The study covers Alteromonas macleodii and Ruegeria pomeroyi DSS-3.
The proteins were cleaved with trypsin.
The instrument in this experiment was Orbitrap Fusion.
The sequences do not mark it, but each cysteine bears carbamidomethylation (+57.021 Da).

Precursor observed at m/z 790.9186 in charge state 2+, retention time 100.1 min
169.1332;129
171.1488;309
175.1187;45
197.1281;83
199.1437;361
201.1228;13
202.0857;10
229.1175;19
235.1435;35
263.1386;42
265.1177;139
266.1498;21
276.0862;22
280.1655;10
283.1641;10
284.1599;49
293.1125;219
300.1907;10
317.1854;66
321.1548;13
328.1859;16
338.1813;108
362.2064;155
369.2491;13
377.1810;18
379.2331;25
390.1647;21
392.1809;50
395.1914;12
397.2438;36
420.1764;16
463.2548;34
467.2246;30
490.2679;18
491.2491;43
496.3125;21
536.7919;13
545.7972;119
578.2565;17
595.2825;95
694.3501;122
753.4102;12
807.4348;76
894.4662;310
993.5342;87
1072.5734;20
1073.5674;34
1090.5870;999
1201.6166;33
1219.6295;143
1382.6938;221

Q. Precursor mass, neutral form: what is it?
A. 1579.823 Da, the result of (m/z minus 1.00728) times 2.

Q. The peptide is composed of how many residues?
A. It has 13 residues.

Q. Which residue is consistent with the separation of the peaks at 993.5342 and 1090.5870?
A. Here the gap is 97.0528, a match for proline (P) with its residue mass of 97.0528.

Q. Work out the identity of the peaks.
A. 169.1332 internal PV-28, 171.1488 a2, 175.1187 y1, 197.1281 internal PV, 199.1437 b2, 201.1228 internal SL, 235.1435 internal VY-28, 263.1386 internal VY, 265.1177 internal YE-28, 266.1498 internal PVS-18, 284.1599 internal PVS, 293.1125 internal YE, 300.1907 internal VSL, 321.1548 y2-17, 338.1813 y2, 362.2064 b3, 390.1647 internal YEP, 392.1809 internal VYE, 397.2438 internal PVSL, 463.2548 a4, 467.2246 y3, 491.2491 b4, 496.3125 internal PVSLV, 536.7919 y9-18^2+, 545.7972 y9^2+, 578.2565 y4-17, 595.2825 y4, 694.3501 y5, 807.4348 y6, 894.4662 y7, 993.5342 y8, 1072.5734 y9-18, 1073.5674 y9-17, 1090.5870 y9, 1201.6166 y10-18, 1219.6295 y10, 1382.6938 y11

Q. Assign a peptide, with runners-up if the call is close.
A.
1. VVYEPVSLVQEYR, probability 99%

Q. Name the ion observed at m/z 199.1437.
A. The peak at m/z 199.1437 comes from b2, that is, the first 2 residues (VV), charge 1+.

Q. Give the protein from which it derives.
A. NADH-quinone oxidoreductase subunit C (nuoC, Q5LPR5, Ruegeria pomeroyi), residues 165 to 177.

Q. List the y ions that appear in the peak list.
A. y1, y2, y3, y4, y5, y6, y7, y8, y9, y10 and y11.